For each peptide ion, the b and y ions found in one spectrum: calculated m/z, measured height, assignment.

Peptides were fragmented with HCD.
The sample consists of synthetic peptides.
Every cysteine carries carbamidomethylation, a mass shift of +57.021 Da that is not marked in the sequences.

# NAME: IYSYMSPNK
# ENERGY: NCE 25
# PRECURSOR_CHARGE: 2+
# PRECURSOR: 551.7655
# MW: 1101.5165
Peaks
mz 277.155 abund 31 = b2
mz 358.208 abund 9 = y3
mz 364.187 abund 6 = b3
mz 445.241 abund 10 = y4
mz 495.223 abund 3 = y8²⁺
mz 576.281 abund 10 = y5
mz 739.344 abund 12 = y6
mz 826.376 abund 100 = y7
mz 989.440 abund 20 = y8
END

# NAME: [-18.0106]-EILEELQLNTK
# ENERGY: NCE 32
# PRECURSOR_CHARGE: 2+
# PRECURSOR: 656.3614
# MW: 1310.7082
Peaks
mz 147.113 abund 17 = y1
mz 225.123 abund 9 = b2
mz 248.160 abund 30 = y2
mz 338.207 abund 75 = b3
mz 358.719 abund 5 = y6²⁺
mz 362.203 abund 68 = y3
mz 467.250 abund 38 = b4
mz 475.287 abund 73 = y4
mz 544.303 abund 4 = y9²⁺
mz 596.293 abund 31 = b5
mz 603.346 abund 63 = y5
mz 709.377 abund 8 = b6
mz 716.430 abund 84 = y6
mz 845.473 abund 100 = y7
mz 950.519 abund 4 = b8
mz 974.515 abund 63 = y8
mz 1087.599 abund 5 = y9
END

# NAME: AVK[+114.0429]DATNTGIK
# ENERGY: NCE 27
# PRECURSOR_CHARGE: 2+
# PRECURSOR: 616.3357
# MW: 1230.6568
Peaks
mz 147.113 abund 4 = y1
mz 171.113 abund 7 = b2
mz 317.218 abund 3 = y3
mz 413.251 abund 22 = b3
mz 418.266 abund 3 = y4
mz 528.278 abund 4 = b4
mz 531.283 abund 100 = y9²⁺
mz 532.309 abund 4 = y5
mz 580.817 abund 16 = y10²⁺
mz 599.315 abund 3 = b5
mz 633.357 abund 9 = y6
mz 700.362 abund 1 = b6
mz 704.394 abund 16 = y7
mz 819.421 abund 52 = y8
mz 915.453 abund 3 = b8
mz 972.474 abund 1 = b9
mz 1061.559 abund 23 = y9
mz 1085.559 abund 2 = b10
END

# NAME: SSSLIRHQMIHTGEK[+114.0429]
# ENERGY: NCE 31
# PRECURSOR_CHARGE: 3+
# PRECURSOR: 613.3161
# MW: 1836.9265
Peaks
mz 175.071 abund 46 = b2
mz 261.156 abund 54 = y1
mz 262.103 abund 13 = b3
mz 375.187 abund 8 = b4
mz 390.198 abund 11 = y2
mz 455.249 abund 53 = b8²⁺
mz 520.769 abund 39 = b9²⁺
mz 645.840 abund 22 = b11²⁺
mz 675.838 abund 27 = y10²⁺
mz 685.326 abund 21 = y5
mz 696.364 abund 16 = b12²⁺
mz 724.875 abund 20 = b13²⁺
mz 732.380 abund 28 = y11²⁺
mz 788.922 abund 16 = y12²⁺
mz 789.396 abund 100 = b14²⁺
mz 798.410 abund 63 = y6
mz 832.438 abund 77 = y13²⁺
mz 875.954 abund 17 = y14²⁺
mz 929.451 abund 19 = y7
mz 1153.615 abund 15 = b10
END

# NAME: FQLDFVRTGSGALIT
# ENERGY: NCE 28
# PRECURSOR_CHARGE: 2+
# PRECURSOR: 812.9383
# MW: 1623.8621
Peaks
mz 120.066 abund 3 = y1
mz 233.150 abund 34 = y2
mz 276.134 abund 90 = b2
mz 346.234 abund 3 = y3
mz 389.218 abund 14 = b3
mz 504.245 abund 11 = b4
mz 576.296 abund 4 = b10²⁺
mz 604.807 abund 17 = b11²⁺
mz 640.325 abund 100 = b12²⁺
mz 651.314 abund 5 = b5
mz 696.867 abund 60 = b13²⁺
mz 719.393 abund 3 = y8
mz 739.404 abund 9 = y14²⁺
mz 750.382 abund 5 = b6
mz 753.409 abund 10 = b14²⁺
mz 875.495 abund 18 = y9
mz 906.483 abund 16 = b7
mz 974.563 abund 13 = y10
mz 1007.531 abund 5 = b8
mz 1064.552 abund 5 = b9
mz 1121.631 abund 14 = y11
mz 1151.584 abund 8 = b10
mz 1208.606 abund 4 = b11
mz 1236.658 abund 25 = y12
mz 1279.643 abund 53 = b12
mz 1349.742 abund 40 = y13
mz 1392.727 abund 85 = b13
END

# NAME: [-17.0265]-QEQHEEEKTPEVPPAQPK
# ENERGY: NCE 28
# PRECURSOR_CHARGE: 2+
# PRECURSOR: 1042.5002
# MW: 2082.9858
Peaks
mz 147.113 abund 1 = y1
mz 244.166 abund 22 = y2
mz 372.224 abund 3 = y3
mz 443.261 abund 2 = y4
mz 506.199 abund 9 = b4
mz 540.314 abund 8 = y5
mz 635.242 abund 13 = b5
mz 637.367 abund 100 = y6
mz 724.320 abund 2 = b12²⁺
mz 736.435 abund 9 = y7
mz 764.285 abund 13 = b6
mz 772.847 abund 4 = b13²⁺
mz 789.904 abund 2 = y14²⁺
mz 856.892 abund 3 = b15²⁺
mz 858.434 abund 8 = y15²⁺
mz 893.327 abund 16 = b7
mz 920.921 abund 36 = b16²⁺
mz 922.463 abund 4 = y16²⁺
mz 962.531 abund 34 = y9
mz 1021.422 abund 16 = b8
mz 1063.578 abund 17 = y10
mz 1122.470 abund 23 = b9
mz 1191.673 abund 8 = y11
mz 1320.716 abund 6 = y12
mz 1348.565 abund 7 = b11
mz 1447.634 abund 49 = b12
mz 1449.758 abund 7 = y13
mz 1578.801 abund 3 = y14
mz 1712.776 abund 3 = b15
mz 1840.835 abund 5 = b16
END